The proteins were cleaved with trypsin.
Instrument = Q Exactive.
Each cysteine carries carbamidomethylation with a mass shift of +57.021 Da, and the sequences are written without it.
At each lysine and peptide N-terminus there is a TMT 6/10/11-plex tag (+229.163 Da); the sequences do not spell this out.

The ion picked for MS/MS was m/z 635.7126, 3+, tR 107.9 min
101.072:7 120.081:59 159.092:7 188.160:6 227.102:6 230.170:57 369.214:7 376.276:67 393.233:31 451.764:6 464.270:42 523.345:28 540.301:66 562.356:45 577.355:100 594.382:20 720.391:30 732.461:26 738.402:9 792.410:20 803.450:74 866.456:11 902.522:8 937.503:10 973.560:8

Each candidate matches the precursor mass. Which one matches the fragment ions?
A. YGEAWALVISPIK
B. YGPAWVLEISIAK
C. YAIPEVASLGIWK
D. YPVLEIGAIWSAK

Chosen: C (YAIPEVASLGIWK).

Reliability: firm, 99%
What each peak is: 159.092 [immonium W]; 227.102 [internal PE]; 230.170 [cleaved tag]; 376.276 [y1]; 393.233 [b1]; 464.270 [b2]; 562.356 [y2]; 577.355 [b3]; 732.461 [y4]; 803.450 [b5]; 902.522 [b6]; 973.560 [b7]